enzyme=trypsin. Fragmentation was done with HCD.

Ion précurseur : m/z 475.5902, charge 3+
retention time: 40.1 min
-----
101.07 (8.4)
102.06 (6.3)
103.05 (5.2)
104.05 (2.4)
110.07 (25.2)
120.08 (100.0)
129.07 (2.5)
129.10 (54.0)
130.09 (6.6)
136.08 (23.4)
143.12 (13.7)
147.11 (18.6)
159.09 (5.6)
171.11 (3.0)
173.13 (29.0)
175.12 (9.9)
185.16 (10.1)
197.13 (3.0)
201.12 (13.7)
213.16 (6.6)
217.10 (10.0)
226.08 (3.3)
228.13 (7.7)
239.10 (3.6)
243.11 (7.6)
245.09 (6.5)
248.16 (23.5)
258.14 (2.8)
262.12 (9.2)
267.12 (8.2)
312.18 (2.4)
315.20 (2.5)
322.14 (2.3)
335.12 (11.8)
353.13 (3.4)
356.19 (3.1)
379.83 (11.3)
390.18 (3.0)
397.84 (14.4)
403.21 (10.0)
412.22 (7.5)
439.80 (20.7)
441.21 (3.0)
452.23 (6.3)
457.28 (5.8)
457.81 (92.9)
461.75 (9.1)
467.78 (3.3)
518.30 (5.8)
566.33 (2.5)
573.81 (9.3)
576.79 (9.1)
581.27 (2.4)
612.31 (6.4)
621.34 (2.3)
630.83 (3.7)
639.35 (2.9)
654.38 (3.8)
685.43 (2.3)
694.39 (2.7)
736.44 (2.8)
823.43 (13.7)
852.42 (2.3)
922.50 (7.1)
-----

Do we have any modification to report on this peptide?
None.

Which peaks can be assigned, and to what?
- y1, 147.11
- y4, 566.33
- y5, 694.39
- y6, 823.43
- y6^2, 412.22
- y7, 922.50
- y7^2, 461.75
- y8^2, 518.30
- y10^2, 639.35
- b2, 262.12
- b3, 390.18
- y1-18, 129.10
- y1-17, 130.09
- y2-17, 258.14
- y6-18^2, 403.21
- y9-17^2, 573.81
- b2-17, 245.09
- b10-18^2, 630.83
- internal-NQL, 356.19
- immonium Q, 101.07
- immonium E, 102.06
- immonium F, 120.08
- immonium Y, 136.08

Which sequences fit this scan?
1) FNQLVEQYKQK (almost certain)

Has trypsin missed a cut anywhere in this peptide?
1, located after K9.

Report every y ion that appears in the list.
y1, y4, y5, y6, y7, y8 and y10.